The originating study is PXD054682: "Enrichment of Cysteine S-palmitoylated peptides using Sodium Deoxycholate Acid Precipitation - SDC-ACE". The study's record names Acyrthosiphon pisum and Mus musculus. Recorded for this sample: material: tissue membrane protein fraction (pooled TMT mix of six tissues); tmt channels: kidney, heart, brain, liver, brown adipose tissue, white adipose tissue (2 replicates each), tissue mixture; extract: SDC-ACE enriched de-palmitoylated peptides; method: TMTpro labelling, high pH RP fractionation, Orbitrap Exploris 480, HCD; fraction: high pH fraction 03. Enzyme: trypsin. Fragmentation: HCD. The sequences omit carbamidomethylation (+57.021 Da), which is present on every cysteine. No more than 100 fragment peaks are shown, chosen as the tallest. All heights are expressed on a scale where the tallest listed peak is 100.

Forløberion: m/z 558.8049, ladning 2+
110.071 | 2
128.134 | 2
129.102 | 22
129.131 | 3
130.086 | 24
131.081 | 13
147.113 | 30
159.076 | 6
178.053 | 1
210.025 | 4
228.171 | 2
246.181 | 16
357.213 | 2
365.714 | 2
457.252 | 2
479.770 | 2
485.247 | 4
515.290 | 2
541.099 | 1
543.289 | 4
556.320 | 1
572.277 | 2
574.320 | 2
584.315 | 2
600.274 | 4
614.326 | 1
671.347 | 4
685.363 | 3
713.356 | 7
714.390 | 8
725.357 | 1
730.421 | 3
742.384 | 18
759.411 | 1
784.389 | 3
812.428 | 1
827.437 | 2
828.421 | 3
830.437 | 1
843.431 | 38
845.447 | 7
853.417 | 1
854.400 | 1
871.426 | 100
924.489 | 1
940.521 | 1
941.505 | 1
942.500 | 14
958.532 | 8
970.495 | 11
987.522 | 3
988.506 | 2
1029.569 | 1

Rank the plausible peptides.
SAIDRAGAEVK
Est. probability: 99%

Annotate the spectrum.
b9 (871.426), a9 (843.431), y1 (147.113), y1-NH3 (130.086), y1-H2O (129.102), b8 (742.384), y2 (246.181), a10 (942.500), a2 (131.081), b10 (970.495), a8 (714.390), y9 (958.532), y8 (845.447), b2 (159.076), b7 (671.347), b5 (543.289), y8-NH3 (828.421), y7 (730.421), y10²⁺ (515.290), y8-H2O (827.437), y2-H2O (228.171), y9²⁺ (479.770), y7²⁺ (365.714), y3-H2O (357.213), y6 (574.320), b9-H2O (853.417), y9-NH3 (941.505), b8-NH3 (725.357), y9-H2O (940.521), b6 (614.326), b9-NH3 (854.400), y10 (1029.569)

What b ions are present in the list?
b2, b5, b6, b7, b8, b9 and b10.